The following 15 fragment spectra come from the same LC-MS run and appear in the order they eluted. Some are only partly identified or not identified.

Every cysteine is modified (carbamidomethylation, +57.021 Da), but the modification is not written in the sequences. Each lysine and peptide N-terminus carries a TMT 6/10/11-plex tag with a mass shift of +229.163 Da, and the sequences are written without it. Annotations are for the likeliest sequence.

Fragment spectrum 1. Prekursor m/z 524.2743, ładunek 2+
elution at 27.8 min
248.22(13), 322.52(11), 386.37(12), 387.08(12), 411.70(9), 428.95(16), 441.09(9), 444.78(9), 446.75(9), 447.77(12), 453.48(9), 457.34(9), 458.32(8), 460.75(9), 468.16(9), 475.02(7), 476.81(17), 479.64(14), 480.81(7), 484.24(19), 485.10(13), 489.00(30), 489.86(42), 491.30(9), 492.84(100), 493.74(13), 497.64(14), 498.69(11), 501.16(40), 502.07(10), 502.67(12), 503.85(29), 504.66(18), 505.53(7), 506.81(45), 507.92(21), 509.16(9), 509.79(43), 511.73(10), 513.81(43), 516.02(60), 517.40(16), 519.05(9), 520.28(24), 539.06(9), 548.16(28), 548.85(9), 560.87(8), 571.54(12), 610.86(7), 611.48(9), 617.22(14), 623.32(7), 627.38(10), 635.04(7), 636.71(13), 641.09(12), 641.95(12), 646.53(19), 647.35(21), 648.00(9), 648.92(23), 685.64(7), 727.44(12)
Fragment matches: none made
Best match: none found
Precursor neutral mass: 1046.534 Da

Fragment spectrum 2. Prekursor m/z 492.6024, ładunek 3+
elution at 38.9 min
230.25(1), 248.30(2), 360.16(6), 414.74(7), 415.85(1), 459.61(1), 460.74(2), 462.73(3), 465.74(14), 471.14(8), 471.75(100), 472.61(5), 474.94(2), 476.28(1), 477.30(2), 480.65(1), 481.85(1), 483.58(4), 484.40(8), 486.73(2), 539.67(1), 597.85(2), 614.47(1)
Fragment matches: none made
Best match: none found
Precursor neutral mass: 1474.785 Da

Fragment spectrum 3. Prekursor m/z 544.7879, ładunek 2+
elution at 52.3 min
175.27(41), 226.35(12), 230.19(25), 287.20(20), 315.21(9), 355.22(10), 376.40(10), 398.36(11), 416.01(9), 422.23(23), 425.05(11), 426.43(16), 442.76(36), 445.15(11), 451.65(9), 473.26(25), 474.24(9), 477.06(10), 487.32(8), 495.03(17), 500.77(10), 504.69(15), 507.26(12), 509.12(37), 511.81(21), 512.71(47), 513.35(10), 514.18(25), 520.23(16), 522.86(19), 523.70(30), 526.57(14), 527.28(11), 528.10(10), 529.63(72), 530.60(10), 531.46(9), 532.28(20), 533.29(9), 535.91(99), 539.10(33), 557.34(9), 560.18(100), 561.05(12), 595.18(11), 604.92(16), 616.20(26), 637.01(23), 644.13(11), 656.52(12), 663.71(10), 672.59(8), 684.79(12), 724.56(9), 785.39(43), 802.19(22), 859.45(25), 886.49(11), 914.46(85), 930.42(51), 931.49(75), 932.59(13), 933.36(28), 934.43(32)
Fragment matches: 175.27 y1 +R, 616.20 y5, 802.19 y6 +W, 287.20 b1 +G, 473.26 b2 +W, 560.18 b3 +S, 785.39 b5 +PQ, 914.46 b6 +E, 445.15 a2, 532.28 a3, 535.91 p-H2O^2, 474.24 b2+i, 561.05 b3+i
Best match: GWSPQER
Confidence: 0.60
Precursor neutral mass: 1087.561 Da

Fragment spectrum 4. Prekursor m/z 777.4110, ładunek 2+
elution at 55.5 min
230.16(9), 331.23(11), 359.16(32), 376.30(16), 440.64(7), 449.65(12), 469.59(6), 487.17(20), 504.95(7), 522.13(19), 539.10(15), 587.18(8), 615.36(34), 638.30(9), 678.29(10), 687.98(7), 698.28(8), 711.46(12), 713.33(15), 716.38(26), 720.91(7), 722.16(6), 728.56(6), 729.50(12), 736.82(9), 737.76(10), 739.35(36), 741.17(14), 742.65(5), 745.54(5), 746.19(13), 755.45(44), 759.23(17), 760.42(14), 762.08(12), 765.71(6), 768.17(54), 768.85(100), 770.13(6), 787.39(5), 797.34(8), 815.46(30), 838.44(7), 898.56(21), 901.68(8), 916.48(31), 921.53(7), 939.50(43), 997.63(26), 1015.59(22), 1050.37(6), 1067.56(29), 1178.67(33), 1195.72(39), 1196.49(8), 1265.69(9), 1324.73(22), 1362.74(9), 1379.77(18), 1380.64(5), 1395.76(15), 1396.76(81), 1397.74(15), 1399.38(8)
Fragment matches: none made
Best match: unassigned
Precursor neutral mass: 1552.807 Da

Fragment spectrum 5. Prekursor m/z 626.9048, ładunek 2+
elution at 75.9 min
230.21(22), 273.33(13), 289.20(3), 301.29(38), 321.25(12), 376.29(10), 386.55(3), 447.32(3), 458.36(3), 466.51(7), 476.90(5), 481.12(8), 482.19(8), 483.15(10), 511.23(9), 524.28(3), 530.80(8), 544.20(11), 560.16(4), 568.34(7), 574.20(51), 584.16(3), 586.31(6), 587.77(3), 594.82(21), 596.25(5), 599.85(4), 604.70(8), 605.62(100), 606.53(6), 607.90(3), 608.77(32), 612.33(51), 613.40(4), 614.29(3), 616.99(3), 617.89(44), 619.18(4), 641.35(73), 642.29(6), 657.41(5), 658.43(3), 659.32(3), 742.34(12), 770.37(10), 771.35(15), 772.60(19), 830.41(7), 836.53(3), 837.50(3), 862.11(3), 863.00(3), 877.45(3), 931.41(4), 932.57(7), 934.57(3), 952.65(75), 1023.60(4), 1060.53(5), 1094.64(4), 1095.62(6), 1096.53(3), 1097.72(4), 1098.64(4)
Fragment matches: 376.29 y1 +K, 447.32 y2 +A, 544.20 y3 +P, 641.35 y4 +P, 321.25 y4^2, 742.34 y5 +T, 952.65 y7 +PL, 301.29 b1 +A, 511.23 b3 +PL, 612.33 b4 +T, 877.45 b7 +PPA, 837.50 y6-H2O, 934.57 y7-H2O, 273.33 a1, 483.15 a3, 617.89 p-H2O^2, 613.40 b4+i, 642.29 y4+i
Best match: APLTPPAK
Confidence: 0.85
PTMs: only the fixed ones
Matched intensity: 46%
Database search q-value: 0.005
Precursor neutral mass: 1251.795 Da

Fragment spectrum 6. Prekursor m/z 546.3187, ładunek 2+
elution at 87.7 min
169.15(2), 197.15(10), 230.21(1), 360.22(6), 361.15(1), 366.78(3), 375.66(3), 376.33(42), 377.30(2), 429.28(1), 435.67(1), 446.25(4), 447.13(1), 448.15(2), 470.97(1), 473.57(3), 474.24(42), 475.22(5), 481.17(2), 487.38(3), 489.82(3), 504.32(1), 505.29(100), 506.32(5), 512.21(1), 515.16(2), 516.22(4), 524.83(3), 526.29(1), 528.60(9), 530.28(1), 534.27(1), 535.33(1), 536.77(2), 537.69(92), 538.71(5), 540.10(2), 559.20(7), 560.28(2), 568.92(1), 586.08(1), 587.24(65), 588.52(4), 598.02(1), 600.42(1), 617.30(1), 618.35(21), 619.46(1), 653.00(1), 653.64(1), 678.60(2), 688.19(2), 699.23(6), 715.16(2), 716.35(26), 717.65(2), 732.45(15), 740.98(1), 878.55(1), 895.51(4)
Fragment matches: none made
Best match: no confident match
Precursor neutral mass: 1090.623 Da

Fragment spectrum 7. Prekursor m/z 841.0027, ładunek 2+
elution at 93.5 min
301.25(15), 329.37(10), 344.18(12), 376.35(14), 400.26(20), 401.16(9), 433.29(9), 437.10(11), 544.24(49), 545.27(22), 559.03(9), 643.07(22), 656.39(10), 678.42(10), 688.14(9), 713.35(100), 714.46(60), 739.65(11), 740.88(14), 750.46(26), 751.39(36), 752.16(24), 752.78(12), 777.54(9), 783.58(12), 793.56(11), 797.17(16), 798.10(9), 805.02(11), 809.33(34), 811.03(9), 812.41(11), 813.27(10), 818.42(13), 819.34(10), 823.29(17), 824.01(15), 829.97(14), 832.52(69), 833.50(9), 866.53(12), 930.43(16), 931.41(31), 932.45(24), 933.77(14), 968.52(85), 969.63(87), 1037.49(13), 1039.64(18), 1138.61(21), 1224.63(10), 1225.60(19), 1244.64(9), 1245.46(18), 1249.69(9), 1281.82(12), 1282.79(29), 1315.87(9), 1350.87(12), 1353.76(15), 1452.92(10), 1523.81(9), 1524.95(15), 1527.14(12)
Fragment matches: 376.35 y1 +K, 544.24 y3 +PA, 968.52 y7, 1281.82 y10 +PTD, 329.37 b1 +V, 400.26 b2 +A, 713.35 b5 +PTD, 301.25 a1, 545.27 y3+i, 714.46 b5+i
Best match: VAPTDPVEVPAK
Confidence: 0.45
Precursor neutral mass: 1679.991 Da

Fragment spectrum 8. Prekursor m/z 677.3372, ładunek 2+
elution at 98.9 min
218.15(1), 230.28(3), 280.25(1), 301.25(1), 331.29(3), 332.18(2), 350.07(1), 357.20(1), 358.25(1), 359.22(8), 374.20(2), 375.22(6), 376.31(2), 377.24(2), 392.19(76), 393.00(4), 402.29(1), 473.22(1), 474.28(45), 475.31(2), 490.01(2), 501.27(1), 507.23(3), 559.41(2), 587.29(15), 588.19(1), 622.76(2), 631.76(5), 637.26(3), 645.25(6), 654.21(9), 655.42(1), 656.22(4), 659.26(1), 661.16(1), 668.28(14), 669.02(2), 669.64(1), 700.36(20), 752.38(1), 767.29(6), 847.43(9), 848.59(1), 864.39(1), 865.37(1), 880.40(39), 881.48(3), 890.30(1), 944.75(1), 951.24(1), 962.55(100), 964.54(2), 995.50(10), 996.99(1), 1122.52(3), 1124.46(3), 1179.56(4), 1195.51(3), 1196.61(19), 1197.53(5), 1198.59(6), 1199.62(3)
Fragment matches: none made
Best match: none found
Precursor neutral mass: 1352.660 Da

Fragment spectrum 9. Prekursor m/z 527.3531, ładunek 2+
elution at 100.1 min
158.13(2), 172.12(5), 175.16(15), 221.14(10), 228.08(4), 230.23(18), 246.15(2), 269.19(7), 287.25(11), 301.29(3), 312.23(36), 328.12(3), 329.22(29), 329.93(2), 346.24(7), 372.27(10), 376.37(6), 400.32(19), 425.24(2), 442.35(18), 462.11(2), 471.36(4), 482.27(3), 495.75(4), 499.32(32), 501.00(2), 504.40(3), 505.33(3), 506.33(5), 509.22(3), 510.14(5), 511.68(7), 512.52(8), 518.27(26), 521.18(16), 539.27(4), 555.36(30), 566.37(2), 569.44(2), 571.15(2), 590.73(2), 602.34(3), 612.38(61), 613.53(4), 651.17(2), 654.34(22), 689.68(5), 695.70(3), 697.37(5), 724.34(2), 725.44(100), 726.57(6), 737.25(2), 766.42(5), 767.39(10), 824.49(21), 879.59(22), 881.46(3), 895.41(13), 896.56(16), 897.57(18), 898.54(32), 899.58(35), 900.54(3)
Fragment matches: 175.16 y1 +R, 329.22 y3 +PG, 442.35 y4 +L, 555.36 y5 +L, 654.34 y6 +V, 767.39 y7 +L, 287.25 b1 +G, 400.32 b2 +L, 499.32 b3 +V, 612.38 b4 +L, 725.44 b5 +L, 879.59 b7 +PG, 158.13 y1-NH3, 425.24 y4-NH3, 372.27 a2, 471.36 a3, 518.27 p-H2O^2, 613.53 b4+i, 726.57 b5+i
Best match: GLVLLPGR
Confidence: 0.90
PTMs: only the fixed ones
Matched intensity: 55%
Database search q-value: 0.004
Precursor neutral mass: 1052.692 Da

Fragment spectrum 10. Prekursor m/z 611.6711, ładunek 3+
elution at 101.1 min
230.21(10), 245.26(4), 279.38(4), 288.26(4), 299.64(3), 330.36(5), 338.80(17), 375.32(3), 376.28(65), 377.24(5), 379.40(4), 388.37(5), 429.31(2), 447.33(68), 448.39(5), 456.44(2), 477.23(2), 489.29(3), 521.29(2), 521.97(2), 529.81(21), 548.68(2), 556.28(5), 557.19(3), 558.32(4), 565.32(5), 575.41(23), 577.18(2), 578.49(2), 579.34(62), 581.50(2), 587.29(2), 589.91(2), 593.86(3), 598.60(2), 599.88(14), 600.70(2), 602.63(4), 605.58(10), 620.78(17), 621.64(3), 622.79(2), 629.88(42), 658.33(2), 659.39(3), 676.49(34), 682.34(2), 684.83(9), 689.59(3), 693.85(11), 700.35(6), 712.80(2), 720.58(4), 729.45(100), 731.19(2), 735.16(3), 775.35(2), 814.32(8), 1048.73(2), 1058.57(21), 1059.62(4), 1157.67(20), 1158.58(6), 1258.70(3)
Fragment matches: 376.28 y1 +K, 447.33 y2 +A, 575.41 y3 +Q, 288.26 y3^2, 676.49 y4 +T, 338.80 y4^2, 388.37 y5^2 +V, 700.35 b4, 814.32 b5 +N, 1058.57 b7 +DE, 529.81 b7^2, 1157.67 b8 +V, 579.34 b8^2, 1258.70 b9 +T, 629.88 b9^2, 693.85 b10^2 +Q, 729.45 b11^2 +A, 659.39 y4-NH3, 456.44 b6-H2O^2, 620.78 b9-H2O^2, 684.83 b10-H2O^2, 720.58 b11-H2O^2, 377.24 y1+i, 448.39 y2+i, 1059.62 b7+i, 1158.58 b8+i
Best match: LDEINDEVTQAK
Confidence: 0.99
PTMs: only the fixed ones
Matched intensity: 82%
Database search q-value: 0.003
Precursor neutral mass: 1831.991 Da

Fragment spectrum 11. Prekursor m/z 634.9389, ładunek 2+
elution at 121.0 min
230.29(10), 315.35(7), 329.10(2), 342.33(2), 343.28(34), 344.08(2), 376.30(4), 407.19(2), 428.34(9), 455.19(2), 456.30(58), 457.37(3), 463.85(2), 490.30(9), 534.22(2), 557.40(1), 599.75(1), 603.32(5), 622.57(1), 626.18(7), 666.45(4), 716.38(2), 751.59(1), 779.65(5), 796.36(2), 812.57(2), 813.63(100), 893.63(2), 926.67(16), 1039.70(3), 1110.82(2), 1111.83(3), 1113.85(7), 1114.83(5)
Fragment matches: 376.30 y1 +K, 490.30 y2 +N, 603.32 y3 +I, 813.63 y5 +PL, 926.67 y6 +I, 343.28 b1 +L, 456.30 b2 +I, 666.45 b4 +PL, 779.65 b5 +I, 893.63 b6 +N, 315.35 a1, 428.34 a2, 626.18 p-H2O^2, 457.37 b2+i
Best match: LIPLINK
Confidence: 0.98
PTMs: only the fixed ones
Matched intensity: 83%
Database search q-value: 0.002
Precursor neutral mass: 1267.863 Da

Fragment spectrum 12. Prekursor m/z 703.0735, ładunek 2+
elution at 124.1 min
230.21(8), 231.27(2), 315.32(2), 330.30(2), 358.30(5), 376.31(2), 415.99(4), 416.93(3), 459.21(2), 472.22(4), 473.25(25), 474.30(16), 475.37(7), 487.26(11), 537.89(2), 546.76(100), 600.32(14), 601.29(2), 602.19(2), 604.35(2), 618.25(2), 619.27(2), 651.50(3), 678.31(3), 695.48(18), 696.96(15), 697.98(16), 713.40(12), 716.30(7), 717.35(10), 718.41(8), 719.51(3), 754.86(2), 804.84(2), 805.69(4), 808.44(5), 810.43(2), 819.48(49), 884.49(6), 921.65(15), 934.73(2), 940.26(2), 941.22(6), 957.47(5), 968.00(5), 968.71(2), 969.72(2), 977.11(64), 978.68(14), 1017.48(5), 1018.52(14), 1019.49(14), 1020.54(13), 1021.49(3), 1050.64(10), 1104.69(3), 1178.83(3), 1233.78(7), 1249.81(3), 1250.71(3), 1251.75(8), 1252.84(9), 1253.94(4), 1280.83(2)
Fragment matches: none made
Best match: no confident match
Precursor neutral mass: 1404.132 Da

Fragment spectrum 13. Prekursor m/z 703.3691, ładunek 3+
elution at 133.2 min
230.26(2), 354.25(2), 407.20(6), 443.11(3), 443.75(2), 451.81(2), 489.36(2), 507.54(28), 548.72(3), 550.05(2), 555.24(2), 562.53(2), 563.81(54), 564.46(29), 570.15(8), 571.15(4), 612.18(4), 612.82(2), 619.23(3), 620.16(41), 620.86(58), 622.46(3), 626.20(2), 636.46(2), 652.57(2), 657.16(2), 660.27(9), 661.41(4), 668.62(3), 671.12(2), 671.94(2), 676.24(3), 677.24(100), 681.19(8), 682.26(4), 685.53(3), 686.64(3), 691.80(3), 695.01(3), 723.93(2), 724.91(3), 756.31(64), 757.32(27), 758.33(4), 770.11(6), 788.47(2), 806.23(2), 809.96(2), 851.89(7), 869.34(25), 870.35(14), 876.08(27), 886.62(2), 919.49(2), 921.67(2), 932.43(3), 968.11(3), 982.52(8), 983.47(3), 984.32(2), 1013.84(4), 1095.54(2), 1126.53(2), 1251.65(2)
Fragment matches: none made
Best match: unassigned
Precursor neutral mass: 2107.085 Da

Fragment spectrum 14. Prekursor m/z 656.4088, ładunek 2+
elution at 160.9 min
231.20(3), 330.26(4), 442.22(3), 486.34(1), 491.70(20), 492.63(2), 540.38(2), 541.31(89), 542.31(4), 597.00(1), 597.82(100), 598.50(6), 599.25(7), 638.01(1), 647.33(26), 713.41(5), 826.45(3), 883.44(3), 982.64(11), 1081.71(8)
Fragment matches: 231.20 y2 +LV, 330.26 y3 +V, 486.34 y5 +GV, 713.41 b5, 826.45 b6 +L, 883.44 b7 +G, 982.64 b8 +V, 1081.71 b9 +V, 647.33 p-H2O^2
Best match: IDSPALGVVLV
Confidence: 0.98
PTMs: only the fixed ones
Matched intensity: 22%
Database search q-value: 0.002
Precursor neutral mass: 1310.803 Da

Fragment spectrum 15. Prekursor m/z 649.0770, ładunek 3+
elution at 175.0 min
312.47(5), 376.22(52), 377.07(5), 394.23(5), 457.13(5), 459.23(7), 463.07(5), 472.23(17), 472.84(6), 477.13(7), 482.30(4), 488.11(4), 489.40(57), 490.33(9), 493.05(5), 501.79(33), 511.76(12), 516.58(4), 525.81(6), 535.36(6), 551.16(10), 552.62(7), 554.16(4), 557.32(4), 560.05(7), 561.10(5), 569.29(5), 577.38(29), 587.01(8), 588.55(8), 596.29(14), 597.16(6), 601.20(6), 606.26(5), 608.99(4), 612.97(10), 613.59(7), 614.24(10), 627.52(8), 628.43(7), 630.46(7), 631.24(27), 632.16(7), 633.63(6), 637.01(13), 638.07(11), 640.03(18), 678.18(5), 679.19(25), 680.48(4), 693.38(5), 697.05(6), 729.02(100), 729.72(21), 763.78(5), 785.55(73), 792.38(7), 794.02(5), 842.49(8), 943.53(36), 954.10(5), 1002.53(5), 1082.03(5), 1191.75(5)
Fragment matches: 376.22 y1 +K, 489.40 y2 +I, 588.55 y3 +V, 1002.53 y7, 501.79 y7^2, 552.62 y8^2 +T, 608.99 y9^2 +L, 557.32 b3 +DLV, 842.49 b6 +TAL, 943.53 b7 +T, 577.38 b9^2 +PL, 679.19 b11^2 +FG, 729.02 b12^2 +V, 785.55 b13^2 +I, 627.52 y4-H2O, 511.76 b8-H2O^2, 472.23 b7^2 or y2-NH3, 377.07 y1+i, 490.33 y2+i
Best match: DLVTALTPLFGVIK
Confidence: 0.99
PTMs: only the fixed ones
Matched intensity: 60%
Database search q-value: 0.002
Precursor neutral mass: 1944.209 Da

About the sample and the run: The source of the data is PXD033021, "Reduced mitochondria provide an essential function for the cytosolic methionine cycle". The sample was sourced from Paratrimastix pyriformis. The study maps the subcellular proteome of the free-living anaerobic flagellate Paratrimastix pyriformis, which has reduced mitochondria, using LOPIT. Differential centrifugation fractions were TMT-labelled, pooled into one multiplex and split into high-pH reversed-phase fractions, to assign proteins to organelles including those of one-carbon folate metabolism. Recorded for this sample: material: cells; tmt channels: differential centrifugation subcellular fractions (LOPIT). Proteolysis: trypsin. Acquisition: CID on Orbitrap Fusion. Fragment tolerance: 0.5 m/z.